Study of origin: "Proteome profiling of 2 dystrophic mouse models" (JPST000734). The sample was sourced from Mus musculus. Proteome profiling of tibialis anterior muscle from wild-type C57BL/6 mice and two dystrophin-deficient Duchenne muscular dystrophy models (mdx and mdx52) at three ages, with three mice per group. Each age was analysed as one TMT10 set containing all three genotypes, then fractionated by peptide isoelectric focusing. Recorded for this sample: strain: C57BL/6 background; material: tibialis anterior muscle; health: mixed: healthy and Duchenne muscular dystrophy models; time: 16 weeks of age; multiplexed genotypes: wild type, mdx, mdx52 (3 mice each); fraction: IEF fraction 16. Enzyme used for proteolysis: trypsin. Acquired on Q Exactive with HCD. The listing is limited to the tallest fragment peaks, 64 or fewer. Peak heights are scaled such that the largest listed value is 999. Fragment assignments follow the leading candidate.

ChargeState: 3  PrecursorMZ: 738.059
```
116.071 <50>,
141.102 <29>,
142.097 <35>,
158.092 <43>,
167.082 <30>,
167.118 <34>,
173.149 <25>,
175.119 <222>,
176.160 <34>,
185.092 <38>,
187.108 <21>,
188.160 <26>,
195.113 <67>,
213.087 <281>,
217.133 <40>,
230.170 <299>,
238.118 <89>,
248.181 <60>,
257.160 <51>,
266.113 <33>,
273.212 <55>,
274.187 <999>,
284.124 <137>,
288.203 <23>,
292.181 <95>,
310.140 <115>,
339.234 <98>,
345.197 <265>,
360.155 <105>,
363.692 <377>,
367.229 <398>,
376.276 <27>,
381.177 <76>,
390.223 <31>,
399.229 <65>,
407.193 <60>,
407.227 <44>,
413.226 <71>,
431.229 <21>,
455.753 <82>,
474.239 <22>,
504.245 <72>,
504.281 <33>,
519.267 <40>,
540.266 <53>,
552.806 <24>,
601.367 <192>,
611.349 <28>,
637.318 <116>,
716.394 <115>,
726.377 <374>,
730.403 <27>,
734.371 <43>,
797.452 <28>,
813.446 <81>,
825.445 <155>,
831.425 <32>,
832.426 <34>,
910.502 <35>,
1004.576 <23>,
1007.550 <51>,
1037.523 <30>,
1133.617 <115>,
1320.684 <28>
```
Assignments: 175.119 y_1; 274.187 y_2; 195.113 y_3++; 601.367 y_5; 716.394 y_6; 813.446 y_7; 407.227 y_7++; 910.502 y_8; 455.753 y_8++; 1007.550 y_9; 504.281 y_9++; 552.806 y_10++; 367.229 b_1; 611.349 b_3; 726.377 b_4; 363.692 b_4++; 825.445 b_5; 413.226 b_5++; 1037.523 b_7; 519.267 b_7++; 158.092 y_1-NH3; 257.160 y_2-NH3; 292.181 y_5-H2O++; 637.318 y_12-NH3++; 339.234 a_1; 797.452 a_5; 185.092 PD-CO internal; 213.087 PD internal; 284.124 PDA internal; 310.140 PPN[Deamidated] internal; 360.155 PFD internal; 381.177 PDAP internal; 407.193 PPPN[Deamidated] internal; 504.245 PPPPN[Deamidated] internal; 540.266 PN[Deamidated]IVD internal; 230.170 cleaved tag
Proposed peptide: [TMT6plex]-HPFDVPDAPPPPN[Deamidated]IVDVR (prob. 99%)
Theoretical neutral mass: 2211.1527 Da
Bonds covered: 14 of 17
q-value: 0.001
From protein: Titin (Ttn, A2ASS6)
Observed mass: 2211.155 Da